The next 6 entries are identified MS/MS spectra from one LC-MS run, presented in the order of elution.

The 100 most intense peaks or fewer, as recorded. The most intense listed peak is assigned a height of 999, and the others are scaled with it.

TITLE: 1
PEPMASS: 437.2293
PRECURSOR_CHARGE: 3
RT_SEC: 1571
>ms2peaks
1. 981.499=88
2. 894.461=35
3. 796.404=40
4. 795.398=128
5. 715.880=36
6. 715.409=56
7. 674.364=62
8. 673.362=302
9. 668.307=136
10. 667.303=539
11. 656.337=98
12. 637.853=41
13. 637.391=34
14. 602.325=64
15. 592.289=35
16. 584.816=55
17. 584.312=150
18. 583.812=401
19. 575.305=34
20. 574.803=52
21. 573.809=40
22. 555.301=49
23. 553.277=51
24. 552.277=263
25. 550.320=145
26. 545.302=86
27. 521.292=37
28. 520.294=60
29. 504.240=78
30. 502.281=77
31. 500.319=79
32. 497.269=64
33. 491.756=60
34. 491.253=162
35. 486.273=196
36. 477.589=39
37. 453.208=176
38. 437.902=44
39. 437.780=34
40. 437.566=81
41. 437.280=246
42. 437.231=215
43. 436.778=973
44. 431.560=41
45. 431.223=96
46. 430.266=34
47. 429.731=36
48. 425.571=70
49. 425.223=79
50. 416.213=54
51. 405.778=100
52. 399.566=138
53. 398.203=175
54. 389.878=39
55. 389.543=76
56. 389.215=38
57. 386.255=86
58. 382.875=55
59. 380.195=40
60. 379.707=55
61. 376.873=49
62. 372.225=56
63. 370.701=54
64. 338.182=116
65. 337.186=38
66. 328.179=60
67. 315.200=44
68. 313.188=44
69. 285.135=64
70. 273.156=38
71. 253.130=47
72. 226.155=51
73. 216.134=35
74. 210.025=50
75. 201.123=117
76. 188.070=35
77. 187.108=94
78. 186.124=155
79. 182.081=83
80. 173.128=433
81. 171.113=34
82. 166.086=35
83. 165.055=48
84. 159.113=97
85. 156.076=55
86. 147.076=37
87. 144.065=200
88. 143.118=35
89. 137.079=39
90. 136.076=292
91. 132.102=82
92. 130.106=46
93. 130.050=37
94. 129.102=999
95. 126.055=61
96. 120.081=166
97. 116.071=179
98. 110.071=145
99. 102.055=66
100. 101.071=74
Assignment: (+42.01)-TGKSVKDVDRY
Assignment confidence: very high
Bond coverage: 10 of 10; From protein: Stromal membrane-associated protein 2 (SMAP2, Q8WU79)
Peak labels: 116.071 a1 | 136.076 imm Y | 137.079 imm Y isotope | 144.065 b1 | 182.081 y1 | 273.156 GKS internal | 313.188 b6-H2O 2+ | 315.200 KSV internal | 338.182 y2 | 370.701 b7-H2O 2+ | 372.225 GKSV internal | 379.707 b7 2+ | 389.543 y10 3+ | 389.878 y10 3+ isotope | 398.203 y6 2+ | 416.213 b4 | 431.223 precursor-H2O 3+ | 431.560 precursor-H2O 3+ isotope | 437.231 precursor 3+ | 437.566 precursor 3+ isotope | 437.902 precursor 3+ 2nd isotope | 453.208 y3 | 491.253 y8 2+ | 491.756 y8 2+ isotope | 497.269 b5-H2O | 552.277 y4 | 553.277 y4 isotope | 555.301 y9 2+ | 574.803 y10-H2O 2+ | 575.305 y10-H2O 2+ isotope | 583.812 y10 2+ | 584.312 y10 2+ isotope | 584.816 y10 2+ 2nd isotope | 667.303 y5 | 668.307 y5 isotope | 795.398 y6 | 796.404 y6 isotope | 894.461 y7 | 981.499 y8

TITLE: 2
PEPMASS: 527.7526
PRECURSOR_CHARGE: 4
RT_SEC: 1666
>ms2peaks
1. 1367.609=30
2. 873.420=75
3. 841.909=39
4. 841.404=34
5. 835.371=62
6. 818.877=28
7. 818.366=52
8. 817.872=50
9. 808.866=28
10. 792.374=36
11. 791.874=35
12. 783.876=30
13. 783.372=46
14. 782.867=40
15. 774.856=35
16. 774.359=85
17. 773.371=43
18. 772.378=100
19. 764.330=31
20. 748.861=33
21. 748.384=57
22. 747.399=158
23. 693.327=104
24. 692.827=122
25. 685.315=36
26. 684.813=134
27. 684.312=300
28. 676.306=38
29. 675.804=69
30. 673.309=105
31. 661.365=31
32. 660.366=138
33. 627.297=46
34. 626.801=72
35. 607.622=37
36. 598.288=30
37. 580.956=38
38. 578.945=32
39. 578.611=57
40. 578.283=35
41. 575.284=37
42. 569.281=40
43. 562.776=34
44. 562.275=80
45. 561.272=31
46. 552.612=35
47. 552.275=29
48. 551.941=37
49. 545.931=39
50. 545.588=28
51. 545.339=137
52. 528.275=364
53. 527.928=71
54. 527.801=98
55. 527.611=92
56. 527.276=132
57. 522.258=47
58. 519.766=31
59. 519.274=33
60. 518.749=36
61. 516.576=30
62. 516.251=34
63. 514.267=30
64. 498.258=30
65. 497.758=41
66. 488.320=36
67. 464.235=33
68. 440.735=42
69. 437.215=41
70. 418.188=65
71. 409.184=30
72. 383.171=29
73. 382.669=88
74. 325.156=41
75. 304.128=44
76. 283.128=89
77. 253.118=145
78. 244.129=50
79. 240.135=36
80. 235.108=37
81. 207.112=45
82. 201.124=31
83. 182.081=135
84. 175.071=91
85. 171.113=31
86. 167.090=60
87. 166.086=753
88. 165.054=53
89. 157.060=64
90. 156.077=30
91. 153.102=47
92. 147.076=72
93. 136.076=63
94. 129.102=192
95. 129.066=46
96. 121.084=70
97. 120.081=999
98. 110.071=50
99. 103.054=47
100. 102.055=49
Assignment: KDLRHTENEEDKVSSSSF
Assignment confidence: very high
Bond coverage: 9 of 17; From protein: Bifunctional coenzyme A synthase (COASY, Q13057)
Peak labels: 102.055 imm E | 110.071 imm H | 120.081 imm F | 121.084 imm F isotope | 147.076 SS-CO internal | 157.060 SS-H2O internal | 166.086 y1 | 167.090 y1 isotope | 175.071 SS internal | 235.108 y2-H2O | 244.129 b2 | 253.118 y2 | 440.735 b7 2+ | 497.758 b8 2+ | 498.258 b8 2+ isotope | 561.272 b14 3+ | 562.275 b9 2+ | 562.776 b9 2+ isotope | 626.801 b10 2+ | 627.297 b10 2+ isotope | 675.804 b11-NH3 2+ | 676.306 b11-NH3 2+ isotope | 684.312 b11 2+ | 684.813 b11 2+ isotope | 685.315 b11 2+ 2nd isotope | 841.404 b14 2+ | 841.909 b14 2+ isotope | 1367.609 b11

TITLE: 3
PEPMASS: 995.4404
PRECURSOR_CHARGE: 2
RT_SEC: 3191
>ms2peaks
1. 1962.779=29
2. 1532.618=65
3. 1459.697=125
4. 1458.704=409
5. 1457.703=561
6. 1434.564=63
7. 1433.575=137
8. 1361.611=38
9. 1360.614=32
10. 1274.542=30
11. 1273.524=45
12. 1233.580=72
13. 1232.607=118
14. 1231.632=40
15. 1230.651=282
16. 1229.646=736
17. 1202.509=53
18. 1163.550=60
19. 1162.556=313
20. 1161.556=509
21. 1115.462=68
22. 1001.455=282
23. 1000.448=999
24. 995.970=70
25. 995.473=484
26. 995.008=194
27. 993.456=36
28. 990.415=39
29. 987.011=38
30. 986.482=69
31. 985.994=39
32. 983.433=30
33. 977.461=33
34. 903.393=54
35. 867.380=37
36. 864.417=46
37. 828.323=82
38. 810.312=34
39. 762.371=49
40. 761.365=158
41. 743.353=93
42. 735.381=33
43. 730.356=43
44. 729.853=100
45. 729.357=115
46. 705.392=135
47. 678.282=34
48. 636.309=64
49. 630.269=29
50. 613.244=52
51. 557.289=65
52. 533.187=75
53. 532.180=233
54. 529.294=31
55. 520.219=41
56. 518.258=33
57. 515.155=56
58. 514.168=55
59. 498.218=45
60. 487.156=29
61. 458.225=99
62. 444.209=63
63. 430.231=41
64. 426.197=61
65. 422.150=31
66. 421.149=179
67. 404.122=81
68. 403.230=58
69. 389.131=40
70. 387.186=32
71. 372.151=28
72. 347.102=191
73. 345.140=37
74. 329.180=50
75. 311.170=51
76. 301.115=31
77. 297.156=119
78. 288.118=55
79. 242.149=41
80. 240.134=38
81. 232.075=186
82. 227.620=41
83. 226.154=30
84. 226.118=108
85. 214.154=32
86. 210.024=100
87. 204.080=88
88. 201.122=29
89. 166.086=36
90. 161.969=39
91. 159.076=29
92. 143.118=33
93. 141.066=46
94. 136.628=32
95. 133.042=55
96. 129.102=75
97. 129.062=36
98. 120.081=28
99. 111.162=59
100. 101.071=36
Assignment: GISAEVC(+57.02)ASDPPQC(+57.02)DREV
Assignment confidence: high
Bond coverage: 11 of 17; From protein: Prostamide/prostaglandin F synthase (PRXL2B, Q8TBF2)
Peak labels: 101.071 imm Q | 133.042 imm C(cam) | 143.118 a2 | 240.134 b3-H2O | 288.118 SAE internal | 311.170 b4-H2O | 329.180 b4 | 387.186 SAEV internal | 403.230 y3 | 404.122 QC(+57.02)D internal | 458.225 b5 | 518.258 y4 | 529.294 a6 | 557.289 b6 | 678.282 y5 | 903.393 y7 | 983.433 y8-NH3 | 990.415 b10 | 1000.448 y8 | 1001.455 y8 isotope | 1115.462 y9 | 1202.509 y10 | 1273.524 y11 | 1433.575 y12 | 1532.618 y13

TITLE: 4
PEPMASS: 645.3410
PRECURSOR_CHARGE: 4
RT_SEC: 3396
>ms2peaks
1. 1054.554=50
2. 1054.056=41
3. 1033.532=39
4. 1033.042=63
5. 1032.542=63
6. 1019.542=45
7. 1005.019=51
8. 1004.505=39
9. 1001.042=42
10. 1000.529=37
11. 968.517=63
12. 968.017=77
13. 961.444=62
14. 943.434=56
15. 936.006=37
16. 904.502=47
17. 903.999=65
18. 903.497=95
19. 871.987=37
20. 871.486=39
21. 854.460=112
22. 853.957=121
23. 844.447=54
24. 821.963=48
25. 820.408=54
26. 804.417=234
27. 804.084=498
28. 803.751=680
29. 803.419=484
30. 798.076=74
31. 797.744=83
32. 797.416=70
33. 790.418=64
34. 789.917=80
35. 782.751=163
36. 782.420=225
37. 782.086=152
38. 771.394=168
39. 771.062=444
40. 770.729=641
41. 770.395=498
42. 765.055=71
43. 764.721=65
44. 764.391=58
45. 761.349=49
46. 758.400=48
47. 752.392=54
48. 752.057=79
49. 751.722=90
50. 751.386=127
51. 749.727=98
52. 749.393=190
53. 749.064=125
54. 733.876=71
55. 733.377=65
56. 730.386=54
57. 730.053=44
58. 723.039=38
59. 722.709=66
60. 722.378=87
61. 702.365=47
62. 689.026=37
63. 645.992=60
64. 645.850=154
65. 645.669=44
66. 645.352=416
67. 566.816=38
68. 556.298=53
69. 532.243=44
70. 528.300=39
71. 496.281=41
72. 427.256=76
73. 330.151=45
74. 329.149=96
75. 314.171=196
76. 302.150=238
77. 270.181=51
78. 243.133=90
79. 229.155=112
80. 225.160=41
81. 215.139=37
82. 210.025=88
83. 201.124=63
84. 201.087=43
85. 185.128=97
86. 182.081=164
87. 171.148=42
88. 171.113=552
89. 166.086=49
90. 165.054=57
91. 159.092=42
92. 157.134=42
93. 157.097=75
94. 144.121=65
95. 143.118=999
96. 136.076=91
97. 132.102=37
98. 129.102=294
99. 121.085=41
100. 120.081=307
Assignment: AVVGSTEEVKIGNKM(+15.99)AKARQYPW
Assignment confidence: very high
Bond coverage: 13 of 22; From protein: Septin-11 (SEPTIN11, Q9NVA2)
Peak labels: 129.102 VG-CO internal | 136.076 imm Y | 143.118 a2 | 144.121 a2 isotope | 157.097 VG internal | 159.092 imm W | 171.113 b2 | 270.181 b3 | 302.150 y2 | 722.378 y18 3+ | 722.709 y18 3+ isotope | 723.039 y18 3+ 2nd isotope | 733.377 y12 2+ | 733.876 y12 2+ isotope | 751.386 y19 3+ | 751.722 y19 3+ isotope | 752.057 y19 3+ 2nd isotope | 752.392 y19 3+ 3rd isotope | 770.395 y20 3+ | 770.729 y20 3+ isotope | 771.062 y20 3+ 2nd isotope | 771.394 y20 3+ 3rd isotope | 789.917 y13 2+ | 790.418 y13 2+ isotope | 803.419 y21 3+ | 803.751 y21 3+ isotope | 804.084 y21 3+ 2nd isotope | 804.417 y21 3+ 3rd isotope | 820.408 y6 | 821.963 y14-CH4SO 2+ | 853.957 y14 2+ | 854.460 y14 2+ isotope | 903.497 y15 2+ | 903.999 y15 2+ isotope | 904.502 y15 2+ 2nd isotope | 968.017 y16 2+ | 968.517 y16 2+ isotope | 1000.529 b10 | 1019.542 y8 | 1032.542 y17 2+ | 1033.042 y17 2+ isotope

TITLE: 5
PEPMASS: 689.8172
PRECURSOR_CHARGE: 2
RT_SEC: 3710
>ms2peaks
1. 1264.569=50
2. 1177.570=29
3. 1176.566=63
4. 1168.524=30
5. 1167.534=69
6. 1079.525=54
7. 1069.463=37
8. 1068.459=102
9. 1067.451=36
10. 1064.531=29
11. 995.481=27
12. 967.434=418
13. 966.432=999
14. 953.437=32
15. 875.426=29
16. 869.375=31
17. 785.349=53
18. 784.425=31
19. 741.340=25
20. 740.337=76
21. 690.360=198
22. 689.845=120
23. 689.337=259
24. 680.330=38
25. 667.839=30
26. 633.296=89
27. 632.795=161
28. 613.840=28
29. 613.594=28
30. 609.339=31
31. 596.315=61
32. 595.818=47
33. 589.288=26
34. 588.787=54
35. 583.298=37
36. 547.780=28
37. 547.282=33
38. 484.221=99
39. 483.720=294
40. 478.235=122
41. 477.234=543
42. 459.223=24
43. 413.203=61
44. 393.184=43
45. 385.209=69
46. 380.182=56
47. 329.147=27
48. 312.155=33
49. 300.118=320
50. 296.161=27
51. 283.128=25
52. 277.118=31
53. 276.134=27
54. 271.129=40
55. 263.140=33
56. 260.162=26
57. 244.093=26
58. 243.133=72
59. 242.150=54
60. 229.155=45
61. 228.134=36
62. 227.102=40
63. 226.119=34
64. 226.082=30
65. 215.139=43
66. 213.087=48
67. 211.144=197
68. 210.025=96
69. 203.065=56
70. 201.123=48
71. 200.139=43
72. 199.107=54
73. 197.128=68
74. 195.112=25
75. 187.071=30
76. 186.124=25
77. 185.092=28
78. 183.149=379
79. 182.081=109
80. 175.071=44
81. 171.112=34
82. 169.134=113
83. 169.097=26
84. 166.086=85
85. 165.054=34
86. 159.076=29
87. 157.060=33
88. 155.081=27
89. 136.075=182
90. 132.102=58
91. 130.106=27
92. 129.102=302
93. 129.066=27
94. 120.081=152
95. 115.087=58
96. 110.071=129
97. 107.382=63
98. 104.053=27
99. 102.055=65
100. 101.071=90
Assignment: SDPLPEC(+57.02)REIY
Assignment confidence: very high
Bond coverage: 6 of 10; From protein: Complement decay-accelerating factor (CD55, P08174)
Peak labels: 102.055 imm E | 136.075 imm Y | 175.071 a2 | 182.081 y1 | 203.065 b2 | 300.118 b3 | 385.209 a4 | 413.203 b4 | 483.720 y7 2+ | 484.221 y7 2+ isotope | 588.787 y9 2+ | 589.288 y9 2+ isotope | 740.337 y5 | 741.340 y5 isotope | 869.375 y6 | 966.432 y7 | 967.434 y7 isotope | 1067.451 b9-NH3 | 1079.525 y8 | 1176.566 y9 | 1177.570 y9 isotope

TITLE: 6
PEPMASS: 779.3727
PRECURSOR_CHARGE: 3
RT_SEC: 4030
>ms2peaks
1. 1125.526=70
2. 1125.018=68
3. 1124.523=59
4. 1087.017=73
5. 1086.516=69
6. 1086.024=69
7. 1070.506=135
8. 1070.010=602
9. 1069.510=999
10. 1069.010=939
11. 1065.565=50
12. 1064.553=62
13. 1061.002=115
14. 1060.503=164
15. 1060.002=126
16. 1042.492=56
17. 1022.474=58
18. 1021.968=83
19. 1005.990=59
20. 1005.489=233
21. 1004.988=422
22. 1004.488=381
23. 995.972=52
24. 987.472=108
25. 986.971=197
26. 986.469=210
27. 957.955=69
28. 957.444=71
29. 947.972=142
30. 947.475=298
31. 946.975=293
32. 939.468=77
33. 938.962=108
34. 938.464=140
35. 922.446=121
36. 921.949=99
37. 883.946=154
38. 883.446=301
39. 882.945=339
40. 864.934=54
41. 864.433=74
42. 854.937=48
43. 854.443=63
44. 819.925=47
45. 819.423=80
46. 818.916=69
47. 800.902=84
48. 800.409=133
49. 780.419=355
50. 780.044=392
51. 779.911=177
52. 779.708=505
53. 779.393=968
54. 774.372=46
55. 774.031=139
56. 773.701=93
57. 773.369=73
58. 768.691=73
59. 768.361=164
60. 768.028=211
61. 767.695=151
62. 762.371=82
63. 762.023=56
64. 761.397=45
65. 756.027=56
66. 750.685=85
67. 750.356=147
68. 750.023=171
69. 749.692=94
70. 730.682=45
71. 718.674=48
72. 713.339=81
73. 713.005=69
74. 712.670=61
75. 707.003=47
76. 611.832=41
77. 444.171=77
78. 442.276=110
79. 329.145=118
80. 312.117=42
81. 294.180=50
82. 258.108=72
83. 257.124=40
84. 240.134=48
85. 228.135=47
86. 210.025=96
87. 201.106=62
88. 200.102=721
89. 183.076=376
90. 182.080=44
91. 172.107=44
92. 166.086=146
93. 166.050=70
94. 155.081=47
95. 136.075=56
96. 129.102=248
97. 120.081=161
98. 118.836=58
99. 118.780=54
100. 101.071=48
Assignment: AQEDQGAGEVERTSRAVEEKF
Assignment confidence: very high
Bond coverage: 10 of 20; From protein: Spectrin beta chain, non-erythrocytic 2 (SPTBN2, O15020)
Peak labels: 101.071 imm Q | 120.081 imm F | 166.086 y1 | 172.107 a2 | 183.076 b2-NH3 | 200.102 b2 | 201.106 b2 isotope | 257.124 QGA internal | 258.108 QE internal | 294.180 y2 | 312.117 b3-NH3 | 329.145 b3 | 444.171 b4 | 611.832 y10 2+ | 713.005 y19 3+ | 713.339 y19 3+ isotope | 773.369 precursor-H2O 3+ | 773.701 precursor-H2O 3+ isotope | 774.031 precursor-H2O 3+ 2nd isotope | 774.372 precursor-H2O 3+ 3rd isotope | 818.916 y14 2+ | 819.423 y14 2+ isotope | 819.925 y14 2+ 2nd isotope | 854.443 y15 2+ | 854.937 y15 2+ isotope | 882.945 y16 2+ | 883.446 y16 2+ isotope | 883.946 y16 2+ 2nd isotope | 938.464 y17-NH3 2+ | 938.962 y17-NH3 2+ isotope | 939.468 y17-NH3 2+ 2nd isotope | 946.975 y17 2+ | 947.475 y17 2+ isotope | 947.972 y17 2+ 2nd isotope | 957.444 b18 2+ | 995.972 y18-NH3 2+ | 1004.488 y18 2+ | 1004.988 y18 2+ isotope | 1005.489 y18 2+ 2nd isotope | 1005.990 y18 2+ 3rd isotope | 1021.968 b19 2+ | 1022.474 b19 2+ isotope | 1060.002 y19-H2O 2+ | 1060.503 y19-H2O 2+ isotope | 1061.002 y19-H2O 2+ 2nd isotope | 1069.010 y19 2+ | 1069.510 y19 2+ isotope | 1070.010 y19 2+ 2nd isotope | 1070.506 y19 2+ 3rd isotope | 1086.024 b20 2+ | 1124.523 y20-NH3 2+ | 1125.018 y20-NH3 2+ isotope | 1125.526 y20-NH3 2+ 2nd isotope

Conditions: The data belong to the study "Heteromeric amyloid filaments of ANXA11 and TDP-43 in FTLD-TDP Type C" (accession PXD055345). organism=Homo sapiens. Proteolytic enzyme: chymotrypsin. Mass spectrometer: Q Exactive Plus. Fragmentation method: HCD.